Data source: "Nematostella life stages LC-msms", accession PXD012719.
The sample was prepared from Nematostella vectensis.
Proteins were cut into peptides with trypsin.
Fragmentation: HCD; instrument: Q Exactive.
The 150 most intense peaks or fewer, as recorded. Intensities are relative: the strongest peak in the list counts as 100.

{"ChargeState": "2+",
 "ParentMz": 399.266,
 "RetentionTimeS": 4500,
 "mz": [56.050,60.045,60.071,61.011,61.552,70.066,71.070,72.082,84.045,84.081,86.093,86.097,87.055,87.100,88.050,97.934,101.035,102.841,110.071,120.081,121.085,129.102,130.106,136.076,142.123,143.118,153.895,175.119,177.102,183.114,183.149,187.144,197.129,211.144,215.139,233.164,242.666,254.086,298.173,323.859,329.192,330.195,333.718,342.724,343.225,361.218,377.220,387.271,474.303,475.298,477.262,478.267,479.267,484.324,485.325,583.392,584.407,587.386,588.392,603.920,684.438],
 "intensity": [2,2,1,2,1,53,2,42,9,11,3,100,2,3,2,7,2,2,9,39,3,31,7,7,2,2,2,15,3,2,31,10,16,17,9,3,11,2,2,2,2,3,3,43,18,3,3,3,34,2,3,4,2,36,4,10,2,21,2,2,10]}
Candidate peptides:
1. LTVPVLR (confidence 95%)
Modified residues: none | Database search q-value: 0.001 | Protein match: DNA helicase (NEMVEDRAFT_v1g238226, A7RH48) | Residues whose order the peaks leave open: V5-L6
Fragment matches: 70.066 (P immonium) | 71.070 (P immonium isotope) | 72.082 (V immonium) | 86.097 (L/I immonium) | 87.100 (L/I immonium isotope) | 175.119 (y1) | 187.144 (a2) | 197.129 (b2-H2O) | 215.139 (b2) | 242.666 (y4^2) | 333.718 (y6-H2O^2) | 342.724 (y6^2) | 343.225 (y6^2 isotope) | 387.271 (y3) | 484.324 (y4) | 485.325 (y4 isotope) | 583.392 (y5) | 684.438 (y6)